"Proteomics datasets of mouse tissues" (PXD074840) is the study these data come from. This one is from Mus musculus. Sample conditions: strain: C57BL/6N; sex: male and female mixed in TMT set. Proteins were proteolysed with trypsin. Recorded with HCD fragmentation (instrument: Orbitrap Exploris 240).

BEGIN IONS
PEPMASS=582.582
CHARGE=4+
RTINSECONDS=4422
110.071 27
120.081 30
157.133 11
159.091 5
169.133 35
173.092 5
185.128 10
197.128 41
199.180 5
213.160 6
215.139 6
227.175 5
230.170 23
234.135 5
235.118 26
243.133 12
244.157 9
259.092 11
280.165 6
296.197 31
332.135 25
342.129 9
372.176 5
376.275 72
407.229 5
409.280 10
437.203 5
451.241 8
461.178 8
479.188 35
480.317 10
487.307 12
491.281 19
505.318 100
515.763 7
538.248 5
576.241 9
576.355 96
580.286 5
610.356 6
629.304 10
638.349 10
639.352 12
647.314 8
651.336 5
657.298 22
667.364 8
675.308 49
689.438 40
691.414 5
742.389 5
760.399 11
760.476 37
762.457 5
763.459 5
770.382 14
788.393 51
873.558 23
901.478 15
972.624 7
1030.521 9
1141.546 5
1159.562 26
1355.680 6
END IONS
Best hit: HPDEPVLLEEPVVLALAEK(tmt)
Confidence: near certain, 99%
PTMs: a TMT 6/10/11-plex tag on K19
Elemental formula: C104[13C]4H176N23[15N]O32
Monoisotopic mass: 2326.2987 Da
Matched intensity: 88%
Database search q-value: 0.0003
Protein: Aldo-keto reductase family 1 member A1 (Akr1a1, Q9JII6)
Protein positions: 222-240
Species: Mus musculus
Neutral mass: 2326.299 Da
Ions assigned: 110.071 immonium H, 157.133 internal-LA-CO, 169.133 internal-PV-CO, 185.128 internal-LA, 197.128 internal-PV, 199.180 internal-LL-CO, 213.160 internal-VL, 215.139 internal-LE-CO, 227.175 internal-LL, 230.170 cleaved tag, 235.118 b2, 243.133 internal-LE, 244.157 y2-H2O^2, 259.092 internal-EE, 280.165 y3-NH3^2, 296.197 internal-PVV, 332.135 b3-H2O, 342.129 internal-PDE, 372.176 internal-LEE, 376.275 y1, 409.280 internal-PVVL, 451.241 b8^2, 461.178 b4-H2O, 479.188 b4, 480.317 internal-PVVLA, 487.307 y2-H2O, 505.318 y2, 515.763 b9^2, 538.248 internal-PDEPV, 576.241 b5, 576.355 y3, 580.286 b10^2, 647.314 a6, 651.336 internal-PDEPVL, 657.298 b6-H2O, 675.308 b6, 689.438 y4, 760.399 a7, 760.476 y5, 770.382 b7-H2O, 788.393 b7, 873.558 y6, 901.478 b8, 972.624 y7, 1030.521 b9, 1141.546 b10-H2O, 1159.562 b10, 1355.680 b12